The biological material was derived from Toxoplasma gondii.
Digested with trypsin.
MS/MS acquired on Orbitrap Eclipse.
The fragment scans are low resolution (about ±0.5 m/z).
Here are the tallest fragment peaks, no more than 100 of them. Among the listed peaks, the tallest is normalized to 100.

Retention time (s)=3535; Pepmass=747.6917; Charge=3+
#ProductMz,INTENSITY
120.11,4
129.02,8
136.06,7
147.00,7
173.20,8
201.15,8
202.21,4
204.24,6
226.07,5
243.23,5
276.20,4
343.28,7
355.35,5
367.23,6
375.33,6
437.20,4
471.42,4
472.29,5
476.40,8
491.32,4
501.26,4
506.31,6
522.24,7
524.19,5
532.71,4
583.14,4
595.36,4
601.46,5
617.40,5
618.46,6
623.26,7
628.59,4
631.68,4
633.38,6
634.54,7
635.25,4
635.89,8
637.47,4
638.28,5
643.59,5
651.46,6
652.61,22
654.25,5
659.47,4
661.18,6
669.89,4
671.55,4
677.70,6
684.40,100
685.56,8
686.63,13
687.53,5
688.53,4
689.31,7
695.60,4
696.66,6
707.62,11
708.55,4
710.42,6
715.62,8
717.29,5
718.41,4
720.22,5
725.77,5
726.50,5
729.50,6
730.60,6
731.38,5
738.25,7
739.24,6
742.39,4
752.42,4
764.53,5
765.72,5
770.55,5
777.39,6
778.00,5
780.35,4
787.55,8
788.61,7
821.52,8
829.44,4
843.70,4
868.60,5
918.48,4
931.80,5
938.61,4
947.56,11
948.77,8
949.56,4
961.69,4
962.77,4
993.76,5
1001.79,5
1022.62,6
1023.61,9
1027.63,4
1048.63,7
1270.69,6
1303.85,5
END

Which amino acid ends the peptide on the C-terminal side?
Lysine, i.e. K.

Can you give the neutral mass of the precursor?
It is 2240.053 Da, since (m/z − 1.00728) × 3 gives that value.

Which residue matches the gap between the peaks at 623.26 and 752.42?
Between the peaks lies a gap of 129.16, matching glutamate (E), for which the residue mass is 129.04.

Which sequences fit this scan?
VTDSGYEVSPGTTC[+57.0215]TPLTVEK [almost certain]

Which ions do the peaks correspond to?
652.61  y12++
686.63  y6
947.56  y8
476.40  y4
201.15  b2
787.55  y7
173.20  a2
136.06  Y immonium
623.26  b6
1048.63  y9
375.33  y3
687.53  y6 13C
1303.85  y12
752.42  b7
938.61  b9
276.20  y2

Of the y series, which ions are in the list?
y2, y3, y4, y6, y7, y8, y9 and y12.

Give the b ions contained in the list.
b2, b6, b7 and b9.

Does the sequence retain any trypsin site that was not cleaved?
No site was missed.

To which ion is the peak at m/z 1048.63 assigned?
The peak at m/z 1048.63 comes from y9, that is, the last 9 residues (TCTPLTVEK), charge 1+.